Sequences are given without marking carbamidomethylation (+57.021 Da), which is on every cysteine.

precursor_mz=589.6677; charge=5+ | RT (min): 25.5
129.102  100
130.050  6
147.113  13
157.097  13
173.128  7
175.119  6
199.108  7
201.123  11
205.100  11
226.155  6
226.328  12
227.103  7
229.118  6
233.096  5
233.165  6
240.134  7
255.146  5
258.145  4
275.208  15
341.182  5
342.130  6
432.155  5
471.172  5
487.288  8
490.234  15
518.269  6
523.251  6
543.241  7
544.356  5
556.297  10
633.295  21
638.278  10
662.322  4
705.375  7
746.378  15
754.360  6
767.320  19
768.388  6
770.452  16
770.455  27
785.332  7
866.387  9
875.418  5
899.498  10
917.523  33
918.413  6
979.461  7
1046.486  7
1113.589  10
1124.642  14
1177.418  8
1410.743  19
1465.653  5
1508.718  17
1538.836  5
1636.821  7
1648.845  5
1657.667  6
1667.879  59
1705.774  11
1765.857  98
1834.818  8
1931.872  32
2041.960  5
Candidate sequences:
1) EGKPEDEVEPEDEEKSDEEEKPDKK	0.90
PTMs: none | Formula: C121H190N30O55 | Theoretical neutral mass: 2943.2993 Da | Backbone bonds with an ion: 7 of 24 | Protein: Transcription elongation factor A like 3 (Tceal6, M0RBL8) | Protein positions: 15-39 | Organism: Rattus norvegicus | Measured neutral mass: 2943.302 Da | Order not fixed by the main ion series: E1-E7, V8-E9, D12-K21, P22-D23
Fragment annotation: y1 = 147.11; y2 = 275.21; y4 = 487.29; y14 = 1705.77; y15 = 1834.82; y16 = 1931.87; b7 = 785.33; y1-H2O = 129.10; b5-H2O = 523.25; b6-H2O = 638.28; b7-H2O = 767.32; b8-H2O = 866.39

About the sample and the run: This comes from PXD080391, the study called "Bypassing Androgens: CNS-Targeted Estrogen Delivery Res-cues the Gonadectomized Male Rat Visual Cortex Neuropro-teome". The sample material stems from Rattus norvegicus. Sample details: strain: Brown Norway; material: visual cortex. enzyme=trypsin. Analysis was carried out on Orbitrap Exploris 480.